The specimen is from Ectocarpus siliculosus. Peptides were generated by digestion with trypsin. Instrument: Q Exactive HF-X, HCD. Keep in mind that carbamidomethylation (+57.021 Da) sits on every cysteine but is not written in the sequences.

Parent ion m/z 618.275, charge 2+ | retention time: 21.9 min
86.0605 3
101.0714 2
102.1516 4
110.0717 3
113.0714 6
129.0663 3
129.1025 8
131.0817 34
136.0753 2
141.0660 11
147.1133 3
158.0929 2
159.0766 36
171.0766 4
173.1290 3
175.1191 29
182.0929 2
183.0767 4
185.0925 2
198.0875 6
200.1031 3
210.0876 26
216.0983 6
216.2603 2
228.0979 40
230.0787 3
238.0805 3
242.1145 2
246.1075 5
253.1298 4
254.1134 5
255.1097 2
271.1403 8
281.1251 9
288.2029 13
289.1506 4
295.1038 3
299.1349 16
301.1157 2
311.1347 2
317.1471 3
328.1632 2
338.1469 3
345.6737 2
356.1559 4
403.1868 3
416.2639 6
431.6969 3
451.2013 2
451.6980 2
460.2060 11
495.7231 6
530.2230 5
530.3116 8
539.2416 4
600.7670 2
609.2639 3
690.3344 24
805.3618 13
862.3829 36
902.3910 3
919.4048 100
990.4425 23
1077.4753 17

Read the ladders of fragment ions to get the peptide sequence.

The 2+ precursor ion, m/z 618.275, has neutral mass 1234.535 Da.

y ions read from the C-terminal end; the starting point is water plus a proton (19.018):
y1 175.1191: +156.1013 = R
y2 288.2029: +113.0838 = L/I
y3 416.2639: +128.0610 = Q
y5 690.3344: +274.0705 = maybe C(+57.02) + N; order not shown
y6 805.3618: +115.0274 = D
y7 862.3829: +57.0211 = G
y8 919.4048: +57.0219 = G
y9 990.4425: +71.0377 = A
y10 1077.4753: +87.0328 = S
Remainder from the last y ion to MH+: 158.07 = maybe A + S, or G + T; order not shown

b series from the N-terminal end, starting value H+ (1.007):
b2 159.0766: +158.0693 = maybe A + S, or G + T; order not shown
b3 246.1075: +87.0309 = S
b4 317.1471: +71.0396 = A

Sequence with mass gaps: [158.0693 Da]SAGGD[274.0705 Da]QLR. Any L could be I.

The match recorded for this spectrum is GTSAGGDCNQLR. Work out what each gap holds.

Gap 158.0693 -> GT (158.069)
Gap 274.0705 -> C(cam)N (274.074)
Whole peptide: calculated 1234.536 Da, measured 1234.535.

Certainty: near certain
Peak annotations:
175.12  y1
288.20  y2
416.26  y3
690.33  y5
805.36  y6
403.19  y6++
862.38  y7
431.70  y7++
919.40  y8
460.21  y8++
990.44  y9
495.72  y9++
1077.48  y10
539.24  y10++
159.08  b2
246.11  b3
317.15  b4
158.09  y1-NH3
451.20  y8-H2O++
451.70  y8-NH3++
141.07  b2-H2O
228.10  b3-H2O
299.13  b4-H2O
356.16  b5-H2O
131.08  a2
289.15  a4
129.07  int(AG)
198.09  int(SAG-H2O)
216.10  int(SAG)
230.08  int(GGD)
301.12  int(AGGD)
101.07  immonium Q